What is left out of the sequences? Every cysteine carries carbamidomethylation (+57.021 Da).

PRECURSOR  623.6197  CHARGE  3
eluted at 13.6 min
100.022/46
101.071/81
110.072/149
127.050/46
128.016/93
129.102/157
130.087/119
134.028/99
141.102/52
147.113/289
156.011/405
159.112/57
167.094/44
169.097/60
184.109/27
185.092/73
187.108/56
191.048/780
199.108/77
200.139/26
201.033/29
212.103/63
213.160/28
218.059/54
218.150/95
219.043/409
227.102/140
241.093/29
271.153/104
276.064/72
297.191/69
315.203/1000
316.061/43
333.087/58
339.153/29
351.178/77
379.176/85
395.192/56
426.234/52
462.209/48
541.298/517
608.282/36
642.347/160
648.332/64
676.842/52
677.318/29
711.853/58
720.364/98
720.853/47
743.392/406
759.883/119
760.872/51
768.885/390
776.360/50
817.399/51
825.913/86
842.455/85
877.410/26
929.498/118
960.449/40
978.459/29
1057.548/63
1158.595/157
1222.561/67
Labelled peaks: 147.11 = y1 +K | 218.15 = y2 +A | 315.20 = y3 +P | 541.30 = y5 +PE | 271.15 = y5^2+ | 642.35 = y6 +T | 743.39 = y7 +T | 842.46 = y8 +V | 929.50 = y9 +S | 1057.55 = y10 +Q | 1158.60 = y11 +T | 648.33 = y12^2+ +H | 676.84 = y13^2+ +G | 720.36 = y14^2+ +S | 768.89 = y15^2+ +P | 218.06 = b2 +GC | 333.09 = b3 +N(+0.98) | 129.10 = y1-H2O | 130.09 = y1-NH3 | 200.14 = y2-H2O | 297.19 = y3-H2O | 426.23 = y4-H2O | 711.85 = y14-NH3^2+ | 759.88 = y15-H2O^2+ | 817.40 = y16-H2O^2+ | 316.06 = b3-NH3 | 141.10 = int(PA-CO) | 159.11 = int(SV-CO) | 169.10 = int(PA) | 185.09 = int(PS) | 187.11 = int(SV) | 199.11 = int(TP) | 227.10 = int(PE) | 276.06 = int(CN(+0.98)) | 395.19 = int(PEPA) | 608.28 = int(PSGHTQ) | 101.07 = immonium Q | 110.07 = immonium H
Suggested sequence: GCN(+0.98)PSGHTQSVTTPEPAK (confidence 0.99)
Modifications: deamidation on N3 | Explained intensity: 66% | Observed mass: 1867.837 Da | Residues the ladder does not order: G1-C2, P14-E15

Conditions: The sample was obtained from Homo sapiens. Sample conditions: run type: fraction series; material: post-mortem brain tissue; clinical group: dementia; fraction: ERLIC fraction 06. Proteins were proteolysed with trypsin. Fragmentation: HCD.